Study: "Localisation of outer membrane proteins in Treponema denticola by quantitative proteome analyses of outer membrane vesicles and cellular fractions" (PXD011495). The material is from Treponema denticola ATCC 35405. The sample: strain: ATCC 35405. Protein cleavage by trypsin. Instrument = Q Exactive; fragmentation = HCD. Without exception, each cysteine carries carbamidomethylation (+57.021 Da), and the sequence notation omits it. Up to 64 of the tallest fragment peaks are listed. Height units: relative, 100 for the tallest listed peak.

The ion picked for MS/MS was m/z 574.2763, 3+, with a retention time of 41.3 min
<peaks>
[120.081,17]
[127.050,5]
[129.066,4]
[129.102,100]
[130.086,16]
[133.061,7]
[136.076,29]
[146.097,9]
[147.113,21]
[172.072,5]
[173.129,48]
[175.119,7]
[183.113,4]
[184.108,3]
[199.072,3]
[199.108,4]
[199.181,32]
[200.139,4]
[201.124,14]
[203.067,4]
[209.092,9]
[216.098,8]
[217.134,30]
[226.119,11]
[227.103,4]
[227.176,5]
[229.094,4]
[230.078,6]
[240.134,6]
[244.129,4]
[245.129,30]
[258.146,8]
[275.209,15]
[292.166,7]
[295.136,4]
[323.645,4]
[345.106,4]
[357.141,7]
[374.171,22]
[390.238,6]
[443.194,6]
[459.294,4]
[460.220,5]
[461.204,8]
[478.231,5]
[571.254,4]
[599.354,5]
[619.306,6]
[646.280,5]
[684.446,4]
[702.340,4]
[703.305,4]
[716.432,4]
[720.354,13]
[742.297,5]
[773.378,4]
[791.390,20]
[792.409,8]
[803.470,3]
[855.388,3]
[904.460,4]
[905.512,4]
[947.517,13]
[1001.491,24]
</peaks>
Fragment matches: 120.081 [F immonium], 129.102 [y1-18], 130.086 [y1-17], 146.097 [a1], 147.113 [y1], 217.134 [a2], 229.094 [GGN internal], 244.129 [y4-18(2+)], 245.129 [b2], 275.209 [y2], 345.106 [NDD internal], 374.171 [b3], 390.238 [y3], 443.194 [b4-18], 461.204 [b4], 571.254 [b5-18], 619.306 [y5], 646.280 [b6], 702.340 [y6-18], 703.305 [b7], 720.354 [y6], 773.378 [y7-18], 791.390 [y7], 1001.491 [y9-17]
Rank 1: (+26.02)-FAESQGGNIATNDDKK [90%]
Modified residues: an acetaldehyde adduct on the N-terminus
Precursor error: +0.4 ppm
Backbone bonds with an ion: 11 of 15
Protein match: peptidylprolyl isomerase (TDE_1658, Q73M52)
Location: 49-64
Protein's organism: Treponema denticola
Measured neutral mass: 1719.807 Da
Residues the ladder does not order: F1-A2, Q5-G6, N8-I9, N12-D13